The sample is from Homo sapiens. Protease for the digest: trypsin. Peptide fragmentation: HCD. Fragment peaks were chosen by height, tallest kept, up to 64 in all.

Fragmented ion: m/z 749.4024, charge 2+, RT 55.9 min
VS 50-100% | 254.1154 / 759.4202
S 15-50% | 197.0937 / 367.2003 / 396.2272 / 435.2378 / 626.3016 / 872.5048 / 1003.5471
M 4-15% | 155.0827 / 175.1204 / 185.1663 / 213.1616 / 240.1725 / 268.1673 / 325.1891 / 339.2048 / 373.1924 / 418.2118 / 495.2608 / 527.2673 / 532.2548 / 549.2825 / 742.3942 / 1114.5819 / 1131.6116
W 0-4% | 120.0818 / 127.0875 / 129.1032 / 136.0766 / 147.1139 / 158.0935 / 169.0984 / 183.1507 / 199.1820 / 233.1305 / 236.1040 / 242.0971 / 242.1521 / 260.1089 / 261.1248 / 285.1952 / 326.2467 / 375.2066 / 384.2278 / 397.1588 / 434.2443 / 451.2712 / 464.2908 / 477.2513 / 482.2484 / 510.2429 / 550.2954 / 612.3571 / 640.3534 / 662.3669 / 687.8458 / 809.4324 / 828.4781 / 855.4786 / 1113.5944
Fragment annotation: {"int(PG-CO)": 127.09, "imm Y": 136.08, "int(PG)": 155.08, "y1-NH3": 158.09, "a2": 169.10, "y1": 175.12, "b2": 197.09, "int(PY-CO)": 233.13, "b3-H2O": 236.10, "int(LQ)": 242.15, "b3": 254.12, "int(QM)": 260.11, "int(PY)": 261.12, "int(PGL)": 268.17, "int(PIN)": 325.19, "a4": 339.20, "b4": 367.20, "int(LQM)": 373.19, "int(PGLQ)": 396.23, "y3-NH3": 418.21, "y3": 435.24, "b5-H2O": 477.25, "b5": 495.26, "int(PGLQM)": 527.27, "y4-NH3": 532.25, "y4": 549.28, "b6": 626.30, "int(PGLQML)": 640.35, "y5": 662.37, "y6-NH3": 742.39, "y6": 759.42, "y7-NH3": 855.48, "y7": 872.50, "y8": 1003.55, "y9-NH3": 1114.58, "y9": 1131.61}
Candidates: {"[+42.0106]-GPGLQMLPINPYR": "99%"}
Formula: C68H108N18O18S
Calculated mass: 1496.7810 Da
Precursor error: +6.2 ppm
Explained intensity: 90%
Bond coverage: 10 of 12
Species: Homo sapiens
Neutral mass: 1496.790 Da
Residues the ladder does not order: G1-P2, P11-Y12